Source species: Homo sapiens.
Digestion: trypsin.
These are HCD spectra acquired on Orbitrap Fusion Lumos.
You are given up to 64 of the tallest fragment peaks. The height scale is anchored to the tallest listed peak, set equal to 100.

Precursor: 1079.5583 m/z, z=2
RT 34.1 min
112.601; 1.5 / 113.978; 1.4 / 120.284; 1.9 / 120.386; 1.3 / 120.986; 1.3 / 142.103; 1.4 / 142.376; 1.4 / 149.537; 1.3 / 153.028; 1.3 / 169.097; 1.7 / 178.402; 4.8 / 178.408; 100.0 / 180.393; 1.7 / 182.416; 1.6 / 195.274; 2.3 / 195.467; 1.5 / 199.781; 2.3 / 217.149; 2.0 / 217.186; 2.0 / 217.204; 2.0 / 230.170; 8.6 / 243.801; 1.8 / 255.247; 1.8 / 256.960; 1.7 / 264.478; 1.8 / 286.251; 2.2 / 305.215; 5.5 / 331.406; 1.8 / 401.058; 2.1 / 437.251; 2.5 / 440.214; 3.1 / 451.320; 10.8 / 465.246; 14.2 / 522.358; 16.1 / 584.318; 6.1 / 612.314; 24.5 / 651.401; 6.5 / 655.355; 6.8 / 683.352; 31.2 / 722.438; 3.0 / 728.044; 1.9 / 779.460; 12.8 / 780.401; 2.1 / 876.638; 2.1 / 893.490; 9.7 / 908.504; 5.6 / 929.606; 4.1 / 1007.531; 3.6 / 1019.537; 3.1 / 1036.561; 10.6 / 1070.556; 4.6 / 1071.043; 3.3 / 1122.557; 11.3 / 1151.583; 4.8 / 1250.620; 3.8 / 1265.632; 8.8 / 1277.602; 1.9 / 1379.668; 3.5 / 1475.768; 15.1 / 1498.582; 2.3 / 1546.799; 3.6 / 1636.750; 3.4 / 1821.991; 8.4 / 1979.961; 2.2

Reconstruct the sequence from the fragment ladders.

In neutral form, the 2+ precursor at m/z 1079.5583 has a mass of 2157.102 Da.

y series, read from the C-terminus, starting from water plus a proton (19.018):
y1 451.320: +432.302 = K(+304.21)
y2 522.358: +71.038 = A
y3 651.401: +129.043 = E
y4 722.438: +71.037 = A
y5 779.460: +57.022 = G
y6 908.504: +129.044 = E
y7 1036.561: +128.057 = Q
y8 1151.583: +115.022 = D
y9 1265.632: +114.049 = N
y11 1475.768: +210.136 = maybe L/I + P; order not shown
y12 1546.799: +71.031 = A
Step from the last y ion to MH+: 611.31 = maybe C(+57.02) + F, after taking off the terminal +304.21; order not shown

Start at 1.007 (a proton) and follow the b series from the N-terminus:
b1 465.246: +464.239 = C(+57.02) with the terminal +304.21
b2 612.314: +147.068 = F
b3 683.352: +71.038 = A
b4 780.401: +97.049 = P
b5 893.490: +113.089 = L/I
b6 1007.531: +114.041 = N
b7 1122.557: +115.026 = D
b8 1250.620: +128.063 = Q
b9 1379.668: +129.048 = E
b ion 1636.750: +257.082 = maybe C(+57.02) + P, or E + Q; order not shown
Beyond the last b ion, up to the whole peptide (MH+, less water): 503.35 = maybe A + K(+304.21); order not shown

The spectrum is assigned to [TMTpro]-C[Carbamidomethyl]FAPINDQEGAEAK[TMTpro], calculated mass 2157.102 Da. The ladders do not distinguish L from I.

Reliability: 99%
Peak labels: [(169.097, "AP internal"), (305.215, "intact tag"), (437.251, "a1"), (440.214, "PIND internal"), (451.320, "y1"), (465.246, "b1"), (522.358, "y2"), (584.318, "a2"), (612.314, "b2"), (651.401, "y3"), (655.355, "a3"), (683.352, "b3"), (722.438, "y4"), (779.460, "y5"), (780.401, "b4"), (893.490, "b5"), (908.504, "y6"), (1007.531, "b6"), (1019.537, "y7-NH3"), (1036.561, "y7"), (1070.556, "prec-H2O++"), (1071.043, "prec-NH3++"), (1122.557, "b7"), (1151.583, "y8"), (1250.620, "b8"), (1265.632, "y9"), (1379.668, "b9"), (1475.768, "y11"), (1546.799, "y12"), (1636.750, "b12")]